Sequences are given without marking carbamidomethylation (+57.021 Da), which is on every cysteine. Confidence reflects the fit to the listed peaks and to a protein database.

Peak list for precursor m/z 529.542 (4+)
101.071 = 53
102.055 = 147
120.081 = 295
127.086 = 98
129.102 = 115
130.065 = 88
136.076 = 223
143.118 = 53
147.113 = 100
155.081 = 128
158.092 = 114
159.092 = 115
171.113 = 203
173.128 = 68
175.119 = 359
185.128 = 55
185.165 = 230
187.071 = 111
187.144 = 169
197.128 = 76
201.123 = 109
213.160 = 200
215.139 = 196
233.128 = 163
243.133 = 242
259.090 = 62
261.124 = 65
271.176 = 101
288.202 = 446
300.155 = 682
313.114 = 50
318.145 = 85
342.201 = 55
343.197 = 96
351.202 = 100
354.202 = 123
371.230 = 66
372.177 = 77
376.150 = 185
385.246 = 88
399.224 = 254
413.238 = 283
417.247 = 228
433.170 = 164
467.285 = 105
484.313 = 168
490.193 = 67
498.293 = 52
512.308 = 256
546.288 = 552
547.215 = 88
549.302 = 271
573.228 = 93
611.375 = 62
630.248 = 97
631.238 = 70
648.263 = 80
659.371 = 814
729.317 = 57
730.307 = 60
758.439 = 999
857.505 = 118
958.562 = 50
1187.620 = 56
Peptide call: LGELVVGPYDNTVVLEELR
Conf.: 0.99
Mods: none; Elemental formula: C95H155N23O31; Monoisotopic mass: 2114.1259 Da; Share of listed intensity explained: 78%; Species: Homo sapiens; Precursor neutral mass: 2114.139 Da
Fragment annotation: 175.12 [y1], 288.20 [y2], 417.25 [y3], 546.29 [y4], 659.37 [y5], 758.44 [y6], 857.51 [y7], 958.56 [y8], 1187.62 [y10], 171.11 [b2], 300.16 [b3], 413.24 [b4], 512.31 [b5], 611.38 [b6], 158.09 [y1-NH3], 271.18 [y2-NH3], 143.12 [a2], 385.25 [a4], 484.31 [a5], 127.09 [int(GP-CO)], 155.08 [int(GP)], 173.13 [int(TV-CO)], 185.17 [int(LV-CO)], 187.07 [int(GE)], 201.12 [int(TV)], 213.16 [int(LV)], 215.14 [int(EL-CO)], 233.13 [int(PY-CO)], 243.13 [int(EL)], 259.09 [int(EE)], 261.12 [int(PY)], 318.15 [int(GPY)], 342.20 [int(ELV)], 372.18 [int(LEE)], 376.15 [int(PYD)], 399.22 [int(GELV)], 433.17 [int(GPYD)], 490.19 [int(PYDN)], 102.06 [Imm-E], 136.08 [Imm-Y]

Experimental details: Species sampled: Homo sapiens. Sample conditions: material: breast tumour tissue (FFPE) spiked with super-SILAC mix. Protease for the digest: trypsin. Peptide fragmentation: HCD.